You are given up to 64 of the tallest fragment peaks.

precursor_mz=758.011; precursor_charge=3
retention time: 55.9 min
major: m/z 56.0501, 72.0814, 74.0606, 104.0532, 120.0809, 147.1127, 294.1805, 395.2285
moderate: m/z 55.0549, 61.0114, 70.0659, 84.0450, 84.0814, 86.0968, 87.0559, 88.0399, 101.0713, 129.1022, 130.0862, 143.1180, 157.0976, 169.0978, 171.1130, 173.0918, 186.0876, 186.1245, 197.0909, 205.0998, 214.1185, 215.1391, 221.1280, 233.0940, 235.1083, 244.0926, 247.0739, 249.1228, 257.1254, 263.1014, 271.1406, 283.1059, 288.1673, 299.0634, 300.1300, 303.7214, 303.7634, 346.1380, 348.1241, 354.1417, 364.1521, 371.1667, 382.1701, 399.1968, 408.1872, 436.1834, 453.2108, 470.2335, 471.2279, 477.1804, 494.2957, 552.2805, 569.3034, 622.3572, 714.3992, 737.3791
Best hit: VNGQAVDFTMDNDQDQVTFK 99%
Modified residues: none; Molecular formula: C96H146N26O36S; Calculated mass: 2271.0114 Da; Intensity explained: 79%; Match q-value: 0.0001; Residues the ladder does not order: V1-N2, D7-Q14
Labelled peaks:
  72.08 V immonium
  74.06 y1^2
  84.05 Q-NH3 immonium
  84.08 K-NH3 immonium
  87.06 N immonium
  88.04 D immonium
  101.07 Q immonium
  104.05 M immonium
  120.08 F immonium
  129.10 y1-H2O
  130.09 y1-NH3
  143.12 internal AV-CO
  147.11 y1
  171.11 internal AV
  186.09 internal GQ
  186.12 a2
  197.09 b2-NH3
  205.10 internal TM-CO
  214.12 b2
  221.13 internal FT-CO
  233.09 internal TM
  235.11 internal DF-CO
  244.09 internal DQ
  247.07 internal MD
  249.12 internal FT
  257.13 internal GQA
  263.10 internal DF
  271.14 b3
  294.18 y2
  300.13 internal NGQ
  346.14 internal DFT-H2O
  348.12 internal TMD
  364.15 internal DFT
  371.17 internal NGQA
  382.17 b4-NH3
  395.23 y3
  399.20 b4
  453.21 b5-NH3
  470.23 b5
  494.30 y4
  552.28 b6-NH3
  569.30 b6
  622.36 y5
  737.38 y6

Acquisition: The sample derives from Fructobacillus tropaeoli. Cell-free extract separated by SEC (Superdex 200) with ICP-MS detection of Se; main peak collected, reduced (DTT), alkylated (iodoacetamide), trypsin digested on filter; nanoLC C18 90 min gradient, Q Exactive HF MS/MS. Recorded for this sample: strain: CRL 2034; material: cell-free extract; medium: MRSf; time: 24 h growth; extract: size-exclusion chromatography selenium peak fraction, trypsin digest. Proteolysis: trypsin. The measurements used Q Exactive HF as the mass spectrometer and HCD for fragmentation.